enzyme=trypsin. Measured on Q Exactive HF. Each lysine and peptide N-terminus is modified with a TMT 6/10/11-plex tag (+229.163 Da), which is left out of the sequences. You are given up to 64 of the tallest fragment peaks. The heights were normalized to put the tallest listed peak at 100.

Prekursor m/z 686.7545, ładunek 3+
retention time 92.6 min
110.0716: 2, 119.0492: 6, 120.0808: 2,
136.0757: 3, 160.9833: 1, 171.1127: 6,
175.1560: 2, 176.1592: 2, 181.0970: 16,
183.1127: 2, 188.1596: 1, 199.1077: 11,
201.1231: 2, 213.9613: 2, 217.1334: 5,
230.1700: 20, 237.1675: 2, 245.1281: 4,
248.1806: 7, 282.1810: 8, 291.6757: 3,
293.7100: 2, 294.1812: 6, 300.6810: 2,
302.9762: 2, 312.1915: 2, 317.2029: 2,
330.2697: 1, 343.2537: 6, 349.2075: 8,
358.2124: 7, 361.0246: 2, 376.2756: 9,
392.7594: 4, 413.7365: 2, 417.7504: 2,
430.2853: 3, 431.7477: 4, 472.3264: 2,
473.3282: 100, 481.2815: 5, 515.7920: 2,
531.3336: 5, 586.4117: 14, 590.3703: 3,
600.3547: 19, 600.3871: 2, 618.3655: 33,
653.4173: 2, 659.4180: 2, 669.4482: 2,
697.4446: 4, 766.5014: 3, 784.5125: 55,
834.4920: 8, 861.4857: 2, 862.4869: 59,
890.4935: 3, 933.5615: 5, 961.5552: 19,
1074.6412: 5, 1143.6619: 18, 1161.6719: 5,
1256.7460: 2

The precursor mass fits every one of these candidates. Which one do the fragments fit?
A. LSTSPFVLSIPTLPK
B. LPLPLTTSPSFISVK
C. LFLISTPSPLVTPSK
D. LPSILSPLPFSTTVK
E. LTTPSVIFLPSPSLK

A fits best.

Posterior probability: 99%
What each peak is: {"473.3282": "y2", "862.4869": "b6", "784.5125": "y5", "618.3655": "b4", "230.1700": "cleaved tag", "600.3547": "b4-H2O", "961.5552": "b7", "1143.6619": "b9-H2O", "181.0970": "int PT-H2O", "586.4117": "y3", "199.1077": "int PT", "376.2756": "y1", "834.4920": "a6", "343.2537": "b1", "294.1812": "int IPT-H2O", "171.1127": "int PT-CO", "531.3336": "b3", "933.5615": "a7", "217.1334": "int PF-CO", "1074.6412": "b8", "1161.6719": "b9", "245.1281": "int PF", "392.7594": "y5 2+", "766.5014": "y5-H2O", "590.3703": "a4", "430.2853": "b2", "120.0808": "imm F", "201.1231": "int LS", "669.4482": "y4-H2O", "1256.7460": "b10-H2O", "312.1915": "int IPT", "237.1675": "y2 2+", "183.1127": "int LS-H2O", "293.7100": "y3 2+"}